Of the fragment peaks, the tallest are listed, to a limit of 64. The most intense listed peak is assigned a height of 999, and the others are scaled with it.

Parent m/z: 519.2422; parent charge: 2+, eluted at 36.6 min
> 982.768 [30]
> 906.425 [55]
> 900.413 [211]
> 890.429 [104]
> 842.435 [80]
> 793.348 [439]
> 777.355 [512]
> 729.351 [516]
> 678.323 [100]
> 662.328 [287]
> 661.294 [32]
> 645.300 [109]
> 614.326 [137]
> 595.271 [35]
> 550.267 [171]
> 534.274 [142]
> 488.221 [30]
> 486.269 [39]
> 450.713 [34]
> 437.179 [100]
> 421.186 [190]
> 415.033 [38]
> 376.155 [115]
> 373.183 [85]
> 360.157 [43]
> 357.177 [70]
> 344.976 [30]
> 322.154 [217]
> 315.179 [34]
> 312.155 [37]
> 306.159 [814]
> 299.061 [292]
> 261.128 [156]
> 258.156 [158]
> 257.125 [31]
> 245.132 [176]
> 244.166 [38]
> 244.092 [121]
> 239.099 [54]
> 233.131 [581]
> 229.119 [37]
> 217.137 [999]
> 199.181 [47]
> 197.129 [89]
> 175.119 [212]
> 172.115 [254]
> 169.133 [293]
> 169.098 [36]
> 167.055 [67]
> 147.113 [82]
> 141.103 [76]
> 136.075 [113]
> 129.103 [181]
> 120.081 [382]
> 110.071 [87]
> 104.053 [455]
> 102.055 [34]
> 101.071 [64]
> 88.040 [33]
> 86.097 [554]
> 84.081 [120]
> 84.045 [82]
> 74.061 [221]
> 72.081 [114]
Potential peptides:
  MLDQIDM(+15.99)R, probability 0.50
  M(+15.99)LDQIDMR, probability 0.45
The peaks do not settle the modification site.
Annotated peaks, taking the likeliest candidate:
  84.045 imm(Q-NH3)
  86.097 imm(L/I)
  88.040 imm(D)
  101.071 imm(Q)
  104.053 imm(M)
  175.119 y1
  217.137 a2
  245.132 b2
  258.156 y2-CH4SO
  322.154 y2
  357.177 internal LDQ
  360.157 b3
  373.183 y3-CH4SO
  376.155 internal IDM(+15.99)
  437.179 y3
  486.269 y4-CH4SO
  488.221 b4
  550.267 y4
  614.326 y5-CH4SO
  661.294 y5-NH3
  678.323 y5
  729.351 y6-CH4SO
  793.348 y6
  842.435 y7-CH4SO
  906.425 y7

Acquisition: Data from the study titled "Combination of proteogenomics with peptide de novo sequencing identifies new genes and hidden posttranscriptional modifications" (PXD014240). Taxon: Sordaria macrospora. The sample: strain: R19027 (wild type); genotype: wild type; genome: PRJNA391581; material: mycelium; time: 7 days; medium: BMM liquid medium; method: trypsin digestion, pH 8. Digestion of the proteins employed trypsin.